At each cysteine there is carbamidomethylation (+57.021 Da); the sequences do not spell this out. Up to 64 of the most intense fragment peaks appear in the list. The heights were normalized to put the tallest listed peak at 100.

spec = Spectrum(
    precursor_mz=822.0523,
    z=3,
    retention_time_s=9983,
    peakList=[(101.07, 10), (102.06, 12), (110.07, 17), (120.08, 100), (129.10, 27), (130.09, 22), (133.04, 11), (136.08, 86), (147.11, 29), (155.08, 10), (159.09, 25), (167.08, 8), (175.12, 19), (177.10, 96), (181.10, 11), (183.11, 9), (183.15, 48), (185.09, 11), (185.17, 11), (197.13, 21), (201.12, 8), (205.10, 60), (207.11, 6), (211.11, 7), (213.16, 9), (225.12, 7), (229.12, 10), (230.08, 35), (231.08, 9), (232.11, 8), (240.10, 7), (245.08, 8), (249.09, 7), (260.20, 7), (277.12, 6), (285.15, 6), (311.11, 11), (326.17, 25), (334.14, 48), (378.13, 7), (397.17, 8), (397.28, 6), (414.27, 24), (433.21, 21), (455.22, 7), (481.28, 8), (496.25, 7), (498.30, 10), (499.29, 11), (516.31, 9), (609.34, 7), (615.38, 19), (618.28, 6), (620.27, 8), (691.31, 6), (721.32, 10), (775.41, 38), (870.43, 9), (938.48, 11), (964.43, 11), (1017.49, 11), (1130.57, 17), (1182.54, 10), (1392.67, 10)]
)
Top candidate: GFEVVYM[Oxidation]TEPIDEYCVQQLK [leaning]; alternatively GFEVIYM[Oxidation]SEPIDEYCVQQLK [doubtful]
More than one peptide fits the precursor and some of the fragments.
Observed mass: 2463.135 Da
Marked peaks under the best match:
Imm-F: 120.08
a2: 177.10
Imm-Y: 136.08
b2: 205.10
b3: 334.14
y6: 775.41
y1: 147.11
y1-H2O: 129.10
internal PID: 326.17
y1-NH3: 130.09
b4: 433.21
y5: 615.38
Imm-E: 102.06
y4-NH3: 499.29
y7: 938.48
internal YM[Oxidation]: 311.11
Imm-C(cam): 133.04
y9: 1182.54
y4-H2O: 498.30
y11: 1392.67
Imm-Q: 101.07
internal EV: 229.12
y4: 516.31
internal M[Oxidation]T-H2O: 231.08
internal EV-CO: 201.12
internal DE: 245.08
internal EV-H2O: 211.11
internal EPID: 455.22
y2: 260.20
internal M[Oxidation]T: 249.09
internal M[Oxidation]TE: 378.13
internal FE: 277.12

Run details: The material is from Homo sapiens. Cell fractionation into secreted, cytoplasmic and nuclear proteins; bottom-up digestion; data-dependent LC-MS/MS on a Q Exactive Orbitrap; MaxQuant identification and label-free quantification. Sample conditions: strain: primary human umbilical vein endothelial cells (HUVEC); material: cells; extract: nuclear protein fraction; treatment: untreated control; method: Q Exactive, data-dependent label-free. Proteolytic enzyme: trypsin. Precursor fragmentation: HCD.